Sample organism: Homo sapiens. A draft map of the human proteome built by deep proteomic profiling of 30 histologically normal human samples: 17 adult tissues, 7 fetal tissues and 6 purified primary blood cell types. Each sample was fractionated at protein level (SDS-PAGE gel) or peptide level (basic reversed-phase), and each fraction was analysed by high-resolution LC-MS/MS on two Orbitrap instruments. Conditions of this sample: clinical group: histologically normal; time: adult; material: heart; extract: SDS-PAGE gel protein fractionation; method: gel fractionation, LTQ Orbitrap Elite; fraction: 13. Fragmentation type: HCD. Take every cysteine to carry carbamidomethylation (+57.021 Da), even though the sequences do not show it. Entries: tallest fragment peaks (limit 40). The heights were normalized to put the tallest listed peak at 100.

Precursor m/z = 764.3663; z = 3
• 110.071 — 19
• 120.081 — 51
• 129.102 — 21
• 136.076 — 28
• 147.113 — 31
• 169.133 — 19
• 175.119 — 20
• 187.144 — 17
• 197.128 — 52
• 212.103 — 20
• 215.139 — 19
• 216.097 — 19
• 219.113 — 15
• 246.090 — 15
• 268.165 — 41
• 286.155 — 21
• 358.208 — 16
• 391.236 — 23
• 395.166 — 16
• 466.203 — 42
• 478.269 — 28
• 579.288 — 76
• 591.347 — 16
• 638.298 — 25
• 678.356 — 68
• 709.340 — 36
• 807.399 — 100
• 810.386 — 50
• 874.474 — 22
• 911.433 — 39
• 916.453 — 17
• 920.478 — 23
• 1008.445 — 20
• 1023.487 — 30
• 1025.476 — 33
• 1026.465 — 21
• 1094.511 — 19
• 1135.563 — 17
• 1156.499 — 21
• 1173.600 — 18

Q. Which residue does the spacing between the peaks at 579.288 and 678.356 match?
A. A difference of 99.068 is observed; it matches valine (V), residue mass 99.068.

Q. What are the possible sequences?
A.
* AAHDALVELSGAMNTTACSLMK - 99%

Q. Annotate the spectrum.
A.
807.399,b8
579.288,b6
678.356,b7
810.386,y7
466.203,b5
911.433,y8
709.340,y6
1025.476,y9
147.113,y1
478.269,y4
638.298,y5
920.478,b9
391.236,y3
129.102,y1-H2O
1008.445,y9-NH3
216.097,internal-NT
110.071,imm(H)
1135.563,b12
395.166,b4
246.090,internal-MN

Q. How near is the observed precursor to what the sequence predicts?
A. A theoretical m/z of 764.3658 puts the error at +0.7 ppm.

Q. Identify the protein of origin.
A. Fumarate hydratase, mitochondrial (FH, P07954), residues 316 to 337.

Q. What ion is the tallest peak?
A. The ion observed at m/z 807.399 is b8. It represents the first 8 residues (AAHDALVE), charge 1+.